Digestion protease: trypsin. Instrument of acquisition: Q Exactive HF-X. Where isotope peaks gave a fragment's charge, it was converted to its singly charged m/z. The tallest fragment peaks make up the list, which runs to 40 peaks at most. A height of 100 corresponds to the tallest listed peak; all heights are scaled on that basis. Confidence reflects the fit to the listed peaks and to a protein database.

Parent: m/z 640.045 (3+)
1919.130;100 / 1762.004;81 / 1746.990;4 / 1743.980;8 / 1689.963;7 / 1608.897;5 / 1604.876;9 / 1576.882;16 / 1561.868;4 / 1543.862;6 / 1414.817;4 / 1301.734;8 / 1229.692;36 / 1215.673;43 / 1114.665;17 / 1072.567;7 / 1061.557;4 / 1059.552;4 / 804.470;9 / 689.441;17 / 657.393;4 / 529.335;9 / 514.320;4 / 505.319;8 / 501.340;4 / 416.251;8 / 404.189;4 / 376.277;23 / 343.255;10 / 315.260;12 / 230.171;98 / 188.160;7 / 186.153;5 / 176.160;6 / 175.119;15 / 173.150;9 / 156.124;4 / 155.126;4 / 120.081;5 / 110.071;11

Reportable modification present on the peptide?
Yes, the following: a TMT 6/10/11-plex tag on the N-terminus, a TMT 6/10/11-plex tag on K5 and a TMT 6/10/11-plex tag on K12.

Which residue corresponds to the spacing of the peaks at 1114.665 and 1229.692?
The match is aspartate (D): gap 115.027, residue mass 115.027.

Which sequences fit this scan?
(tmt)-IGNAK(tmt)GDDALEK(tmt) [99%]

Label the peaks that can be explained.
{"whole tag": 230.171, "b8": 1229.692, "y1": 376.277, "b7": 1114.665, "y4": 689.441, "a1": 315.260, "b1": 343.255, "y5": 804.470, "y2": 505.319, "b3": 514.320}

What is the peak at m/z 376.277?
For m/z 376.277, the assignment is y1: the last residue (K), charge 1+.

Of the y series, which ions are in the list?
y1, y2, y4 and y5.

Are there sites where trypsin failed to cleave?
Missed cleavage count: 1; located after K5.